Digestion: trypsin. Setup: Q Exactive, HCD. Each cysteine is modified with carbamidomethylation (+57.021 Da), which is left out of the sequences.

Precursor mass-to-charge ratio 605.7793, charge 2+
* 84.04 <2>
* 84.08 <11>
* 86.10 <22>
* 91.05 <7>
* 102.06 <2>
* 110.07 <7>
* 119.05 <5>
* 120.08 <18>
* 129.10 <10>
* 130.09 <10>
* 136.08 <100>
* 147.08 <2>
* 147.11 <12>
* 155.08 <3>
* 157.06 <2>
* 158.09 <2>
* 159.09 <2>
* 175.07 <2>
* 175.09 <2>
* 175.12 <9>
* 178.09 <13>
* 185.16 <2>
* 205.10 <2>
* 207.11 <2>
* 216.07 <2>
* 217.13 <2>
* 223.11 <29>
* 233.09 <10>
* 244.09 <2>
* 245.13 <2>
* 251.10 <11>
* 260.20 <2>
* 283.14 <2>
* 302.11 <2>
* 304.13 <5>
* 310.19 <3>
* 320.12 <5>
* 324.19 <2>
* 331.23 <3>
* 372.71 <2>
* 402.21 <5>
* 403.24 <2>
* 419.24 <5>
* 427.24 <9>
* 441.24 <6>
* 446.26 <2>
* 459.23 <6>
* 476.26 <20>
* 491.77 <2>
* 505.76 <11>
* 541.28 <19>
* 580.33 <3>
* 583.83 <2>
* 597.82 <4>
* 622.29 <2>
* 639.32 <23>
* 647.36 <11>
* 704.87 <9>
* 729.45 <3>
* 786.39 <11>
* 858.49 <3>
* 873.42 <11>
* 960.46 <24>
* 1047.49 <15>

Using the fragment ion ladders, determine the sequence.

The precursor at m/z 605.7793, charge 2+, has a neutral mass of 1209.544 Da.

Stepping through the y ions from the C-terminus, beginning from water plus a proton (19.018):
y1 175.12: +156.10 = R
y3 419.24: +244.12 = maybe F + P, or L/I + M; order not shown
y4 476.26: +57.02 = G
y5 639.32: +163.06 = Y
y6 786.39: +147.07 = F
y7 873.42: +87.03 = S
y8 960.46: +87.04 = S
y9 1047.49: +87.03 = S
Whole peptide (MH+) minus the last y ion: 163.06 = Y

What the steps support is YSSSFYG<244.12>R; they leave the rest open.

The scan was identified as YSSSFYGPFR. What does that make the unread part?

244.12: PF, 244.121 by calculation
Whole peptide: calculated 1209.545 Da, measured 1209.544.

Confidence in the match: firm
Fragment annotation:
120.08,Imm-F
136.08,Imm-Y
147.08,SS-28 internal
155.08,GP internal
157.06,SS-18 internal
158.09,y(1)-17
175.07,SS internal
175.12,y(1)
217.13,PF-28 internal
223.11,a(2)
233.09,b(2)-18
245.13,PF internal
251.10,b(2)
320.12,b(3)-18
402.21,y(3)-17
419.24,y(3)
459.23,y(4)-17
476.26,y(4)
622.29,y(5)-17
639.32,y(5)
786.39,y(6)
873.42,y(7)
960.46,y(8)
1047.49,y(9)